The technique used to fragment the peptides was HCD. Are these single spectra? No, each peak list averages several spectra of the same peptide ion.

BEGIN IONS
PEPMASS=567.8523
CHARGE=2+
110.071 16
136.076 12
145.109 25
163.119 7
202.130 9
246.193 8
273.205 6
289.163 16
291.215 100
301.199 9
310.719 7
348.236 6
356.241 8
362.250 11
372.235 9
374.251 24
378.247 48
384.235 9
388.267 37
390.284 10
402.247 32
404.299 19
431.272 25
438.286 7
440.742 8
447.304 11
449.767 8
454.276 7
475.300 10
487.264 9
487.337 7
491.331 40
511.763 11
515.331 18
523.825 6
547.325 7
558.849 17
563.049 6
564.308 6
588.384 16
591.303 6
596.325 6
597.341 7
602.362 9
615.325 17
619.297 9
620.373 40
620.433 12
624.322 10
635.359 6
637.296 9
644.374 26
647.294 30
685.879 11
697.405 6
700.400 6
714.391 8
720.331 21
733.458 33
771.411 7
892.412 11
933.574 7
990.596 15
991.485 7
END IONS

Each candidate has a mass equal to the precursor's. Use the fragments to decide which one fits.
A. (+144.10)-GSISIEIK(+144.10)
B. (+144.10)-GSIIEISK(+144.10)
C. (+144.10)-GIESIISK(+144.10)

Candidate B: (+144.10)-GSIIEISK(+144.10).

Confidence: firm, 99%
Annotation: [(145.11, "tag ion"), (202.13, "b1"), (273.21, "y1-18"), (289.16, "b2"), (291.22, "y1"), (374.25, "a3"), (378.25, "y2"), (384.24, "b3-18"), (402.25, "b3"), (487.34, "a4"), (491.33, "y3"), (515.33, "b4"), (558.85, "p-18(2+)"), (602.36, "y4-18"), (620.37, "y4"), (644.37, "b5"), (733.46, "y5"), (933.57, "y7")]